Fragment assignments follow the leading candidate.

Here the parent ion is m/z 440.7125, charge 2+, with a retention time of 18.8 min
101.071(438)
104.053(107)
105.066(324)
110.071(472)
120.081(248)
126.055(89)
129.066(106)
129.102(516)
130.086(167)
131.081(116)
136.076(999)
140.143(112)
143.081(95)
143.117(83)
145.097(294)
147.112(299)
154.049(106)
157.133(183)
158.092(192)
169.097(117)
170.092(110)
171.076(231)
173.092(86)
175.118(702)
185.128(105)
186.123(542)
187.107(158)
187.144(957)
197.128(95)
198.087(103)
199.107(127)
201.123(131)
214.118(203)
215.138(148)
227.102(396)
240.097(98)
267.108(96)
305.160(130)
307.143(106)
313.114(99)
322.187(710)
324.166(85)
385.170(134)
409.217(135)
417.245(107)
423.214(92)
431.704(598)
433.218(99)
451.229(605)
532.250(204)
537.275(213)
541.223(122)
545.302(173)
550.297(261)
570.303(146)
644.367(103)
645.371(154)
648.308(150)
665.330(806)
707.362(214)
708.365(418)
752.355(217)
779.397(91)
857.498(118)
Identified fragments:
mz,ion
175.118,y1
322.187,y2
451.229,y3
550.297,y4
665.330,y5
752.355,y6
158.092,y1-17
305.160,y2-17
433.218,y3-18
198.087,b2-18
313.114,b3-18
541.223,b5-18
101.071,a1
431.704,p-18^2
120.081,F immonium
Peptide call: QSDVEFR
Match probability: 99%
Modified residues: none
Theoretical neutral mass: 879.4086 Da
Backbone bonds with an ion: 6 of 6
Protein match: Glutathione S-transferase DHAR1, mitochondrial-like (LOC116296503, A0A6P8HYC5)
Stretches of unproven order: none

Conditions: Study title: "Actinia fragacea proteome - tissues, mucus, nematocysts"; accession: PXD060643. Sample: Actinia fragacea. Experimental condition: material: nematocysts; extract: SDT buffer protein extract, trypsin digest. Digestion enzyme: trypsin. The peptides were measured on Q Exactive HF.